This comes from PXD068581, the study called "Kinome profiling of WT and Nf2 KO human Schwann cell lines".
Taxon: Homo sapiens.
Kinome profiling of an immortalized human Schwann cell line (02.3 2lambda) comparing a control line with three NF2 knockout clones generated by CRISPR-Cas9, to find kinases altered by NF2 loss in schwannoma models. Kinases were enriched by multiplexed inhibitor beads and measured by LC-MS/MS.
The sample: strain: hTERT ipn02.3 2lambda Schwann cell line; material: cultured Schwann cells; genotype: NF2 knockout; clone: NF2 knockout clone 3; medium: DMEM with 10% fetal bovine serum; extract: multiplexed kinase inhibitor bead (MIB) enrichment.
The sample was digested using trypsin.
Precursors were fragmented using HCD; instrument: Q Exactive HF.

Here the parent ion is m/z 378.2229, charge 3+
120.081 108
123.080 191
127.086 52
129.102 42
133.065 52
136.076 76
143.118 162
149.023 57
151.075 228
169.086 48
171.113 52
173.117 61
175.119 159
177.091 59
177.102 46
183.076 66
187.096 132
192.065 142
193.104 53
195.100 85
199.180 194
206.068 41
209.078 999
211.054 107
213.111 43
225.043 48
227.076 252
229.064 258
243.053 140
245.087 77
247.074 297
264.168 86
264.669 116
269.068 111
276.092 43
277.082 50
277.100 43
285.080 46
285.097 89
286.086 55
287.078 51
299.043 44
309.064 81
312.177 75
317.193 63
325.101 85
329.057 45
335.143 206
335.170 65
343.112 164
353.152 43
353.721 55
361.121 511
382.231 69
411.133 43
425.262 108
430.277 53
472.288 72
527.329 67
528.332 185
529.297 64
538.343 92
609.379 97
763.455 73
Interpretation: AQGLGPALLHR
Match probability: 90%
PTMs: none
Elemental formula: C50H85N17O13
Monoisotopic mass: 1131.6513 Da
Precursor error: -3.9 ppm
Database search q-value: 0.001
Observed mass: 1131.647 Da
Assignments:
175.119: y1
425.262: y3
609.379: y5
538.343: y4
312.177: y2
763.455: y7
382.231: y7(2+)
183.076: b2-NH3
353.721: y6(2+)